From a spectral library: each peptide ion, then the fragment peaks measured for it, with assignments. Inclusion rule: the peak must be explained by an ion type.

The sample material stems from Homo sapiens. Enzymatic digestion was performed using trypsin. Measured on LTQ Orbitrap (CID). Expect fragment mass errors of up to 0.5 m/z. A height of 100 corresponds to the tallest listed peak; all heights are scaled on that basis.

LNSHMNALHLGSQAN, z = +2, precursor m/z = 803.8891
589.4: 9 y6
646.8: 9 y12(2+)
690.5: 20 y13(2+)
697.4: 7 b6
702.6: 42 b13(2+)
726.5: 22 y7
738.2: 100 b14(2+)
768.5: 11 b7
839.6: 6 y8
864.6: 10 b8-NH3
881.5: 20 b8
1018.5: 25 b9
1019.6: 6 b9+i
1024.6: 18 y10
1114.6: 7 b10-NH3
1131.5: 33 b10
1132.6: 6 b10+i
1188.7: 11 b11
Estimated confidence: almost certain

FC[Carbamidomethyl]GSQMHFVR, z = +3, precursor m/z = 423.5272
308.0: 10 b2
374.8: 3 y9(3+)
472.3: 10 y8-H2O(2+)
481.5: 100 y8(2+)
558.4: 3 y4
561.6: 27 y9(2+)
Estimated confidence: almost certain